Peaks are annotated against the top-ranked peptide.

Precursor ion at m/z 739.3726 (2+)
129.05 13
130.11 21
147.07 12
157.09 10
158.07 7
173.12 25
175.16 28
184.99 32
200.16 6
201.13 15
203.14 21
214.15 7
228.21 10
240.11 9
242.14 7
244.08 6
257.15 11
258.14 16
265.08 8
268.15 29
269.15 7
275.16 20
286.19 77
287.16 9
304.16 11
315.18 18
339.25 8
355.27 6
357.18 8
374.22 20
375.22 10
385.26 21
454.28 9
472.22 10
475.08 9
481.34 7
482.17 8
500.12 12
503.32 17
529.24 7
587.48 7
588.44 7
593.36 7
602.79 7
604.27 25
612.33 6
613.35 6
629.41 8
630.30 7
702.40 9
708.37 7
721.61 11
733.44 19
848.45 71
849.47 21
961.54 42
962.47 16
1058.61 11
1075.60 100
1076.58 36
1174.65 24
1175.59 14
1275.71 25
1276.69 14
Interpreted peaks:
y1 +K	147.07
y2 +Q	275.16
y3 +V	374.22
y4 +E	503.32
y5 +T	604.27
y6 +E	733.44
y7 +D	848.45
y8 +L	961.54
y8++	481.34
y9 +N	1075.60
y10 +V	1174.65
y11 +T	1275.71
b2 +TT	203.14
b3 +T	304.16
y1-NH3	130.11
y2-H2O	257.15
y2-NH3	258.14
y3-NH3	357.18
y5-NH3	587.48
y9-NH3	1058.61
y11-H2O++	629.41
b3-H2O	286.19
b4-H2O	385.26
b6-H2O	612.33
a2	175.16
y7 isotope	849.47
y8 isotope	962.47
y9 isotope	1076.58
y10 isotope	1175.59
y11 isotope	1276.69
ID: TTTVNLDETEVQK
How sure: 99%
Modifications: none; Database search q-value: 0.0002; Source protein: Na-Ca exchanger/integrin-beta4 (Ccel_2489, B8I652); Protein positions: 1270-1282; Protein's organism: Ruminiclostridium cellulolyticum; Order not fixed by the main ion series: none

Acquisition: The sample: organism: Ruminiclostridium cellulolyticum + Desulfovibrio vulgaris + Methanospirillum hungatei + Methanosaeta concilii; strain: H10 + Hildenborough + JF-1 + GP6; material: cells (quad-culture cell pellet); medium: modified VM medium with 10 g/L cellulose. Digestion of the proteins employed trypsin. Recorded with HCD fragmentation (instrument: LTQ Orbitrap Elite). Low-resolution MS/MS; allow 0.5 m/z on fragment masses.